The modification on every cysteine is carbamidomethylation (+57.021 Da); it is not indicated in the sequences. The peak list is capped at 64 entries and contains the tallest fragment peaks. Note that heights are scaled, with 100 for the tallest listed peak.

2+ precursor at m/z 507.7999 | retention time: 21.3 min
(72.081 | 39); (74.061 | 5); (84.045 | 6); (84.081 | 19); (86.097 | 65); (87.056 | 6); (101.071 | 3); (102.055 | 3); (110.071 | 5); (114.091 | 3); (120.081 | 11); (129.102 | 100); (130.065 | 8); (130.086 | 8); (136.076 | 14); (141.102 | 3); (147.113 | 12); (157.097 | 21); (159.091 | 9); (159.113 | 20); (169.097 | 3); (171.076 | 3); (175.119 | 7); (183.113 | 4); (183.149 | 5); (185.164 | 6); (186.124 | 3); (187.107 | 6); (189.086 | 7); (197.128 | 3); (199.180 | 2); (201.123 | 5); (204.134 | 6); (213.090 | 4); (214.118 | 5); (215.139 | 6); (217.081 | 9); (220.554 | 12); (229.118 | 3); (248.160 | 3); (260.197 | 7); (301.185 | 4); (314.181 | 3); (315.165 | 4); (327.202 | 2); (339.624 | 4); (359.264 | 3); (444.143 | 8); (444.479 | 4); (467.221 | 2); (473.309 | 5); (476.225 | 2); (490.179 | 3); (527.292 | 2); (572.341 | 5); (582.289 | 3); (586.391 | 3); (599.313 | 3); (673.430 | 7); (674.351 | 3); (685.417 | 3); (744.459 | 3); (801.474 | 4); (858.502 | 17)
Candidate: GVGGASLNVLK [99%]
PTMs: none
Monoisotopic mass: 1013.5869 Da
Bonds covered: 9 of 10
Termini: one end was not made by the enzyme
Residues whose order the peaks leave open: G1-V2
Identified fragments: immonium V (72.08); immonium K-NH3 (84.08); immonium L/I (86.10); immonium N (87.06); a2 (129.10); y1-NH3 (130.09); y1 (147.11); b2 (157.10); int(SL-H2O) (183.11); a3 (186.12); int(SL) (201.12); b3 (214.12); y2 (260.20); int(SLN) (315.17); int(LNV) (327.20); y3 (359.26); y4 (473.31); y5 (586.39); y6 (673.43); y7 (744.46); y8 (801.47); y9 (858.50)

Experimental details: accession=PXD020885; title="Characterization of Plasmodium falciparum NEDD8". Sample species: Saccharomyces cerevisiae. Anti-HA immunoprecipitation from yeast lysates; eluates run briefly into a 12% SDS-PAGE gel, single band excised, reduced, alkylated and trypsin digested in-gel, C18 ZipTip desalted; LC-MS/MS on a Q Exactive HF with HCD fragmentation. The sample: strain: BY4741; material: anti-HA immunoprecipitate of cell lysate; genotype: rub1 deletion expressing HA-tagged P. falciparum NEDD8; treatment: anti-HA immunoprecipitation; medium: YPD; extract: in-gel tryptic digest. Digestion was done with trypsin. Fragmentation: HCD; instrument: Q Exactive HF.